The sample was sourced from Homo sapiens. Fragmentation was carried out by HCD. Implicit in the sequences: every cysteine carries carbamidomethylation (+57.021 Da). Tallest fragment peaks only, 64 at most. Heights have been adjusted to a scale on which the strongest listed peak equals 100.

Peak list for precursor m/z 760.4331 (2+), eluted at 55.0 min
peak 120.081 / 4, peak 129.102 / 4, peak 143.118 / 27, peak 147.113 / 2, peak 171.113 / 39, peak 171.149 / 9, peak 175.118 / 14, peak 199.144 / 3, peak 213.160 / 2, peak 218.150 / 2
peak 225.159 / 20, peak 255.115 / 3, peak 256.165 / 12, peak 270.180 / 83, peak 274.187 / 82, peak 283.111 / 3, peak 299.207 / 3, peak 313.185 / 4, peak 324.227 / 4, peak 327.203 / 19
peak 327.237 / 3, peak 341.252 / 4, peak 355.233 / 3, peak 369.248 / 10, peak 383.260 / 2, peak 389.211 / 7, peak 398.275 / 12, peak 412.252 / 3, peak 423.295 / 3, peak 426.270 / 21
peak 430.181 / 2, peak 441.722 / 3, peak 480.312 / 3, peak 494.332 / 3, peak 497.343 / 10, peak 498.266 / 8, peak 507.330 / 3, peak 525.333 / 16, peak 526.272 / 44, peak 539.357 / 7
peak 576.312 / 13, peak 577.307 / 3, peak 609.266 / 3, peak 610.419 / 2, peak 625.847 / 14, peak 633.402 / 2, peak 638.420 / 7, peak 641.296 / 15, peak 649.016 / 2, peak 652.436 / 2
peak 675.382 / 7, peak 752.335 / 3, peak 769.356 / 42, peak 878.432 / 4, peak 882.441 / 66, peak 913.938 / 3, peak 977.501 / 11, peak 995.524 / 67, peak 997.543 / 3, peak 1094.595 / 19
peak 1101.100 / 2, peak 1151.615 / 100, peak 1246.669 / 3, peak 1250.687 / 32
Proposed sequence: GIVVGVLLQDHDVR 99%
Formula: C67H114N20O20; Calculated monoisotopic mass: 1518.8518 Da; Precursor error: -0.1 ppm; From protein: CCR4-NOT transcription complex subunit 1 (CNOT1, A5YKK6); Position in protein: 1968-1981; Species: Homo sapiens; Order taken from the database: G1-I2
Peak annotations: a2 at 143.118 | b2 at 171.113 | internal-VV-CO at 171.149 | y1 at 175.118 | internal-VV at 199.144 | internal-IV at 213.160 | internal-VVG at 256.165 | b3 at 270.180 | y2 at 274.187 | a4 at 341.252 | internal-LLQ at 355.233 | b4 at 369.248 | y3 at 389.211 | a5 at 398.275 | b5 at 426.270 | y7++ at 441.722 | a6 at 497.343 | y8++ at 498.266 | b6-H2O at 507.330 | b6 at 525.333 | y4 at 526.272 | y10++ at 576.312 | y11++ at 625.847 | b7 at 638.420 | y5 at 641.296 | y12++ at 675.382 | y6-NH3 at 752.335 | y6 at 769.356 | y7 at 882.441 | y8 at 995.524 | y9 at 1094.595 | y10 at 1151.615 | b12 at 1246.669 | y11 at 1250.687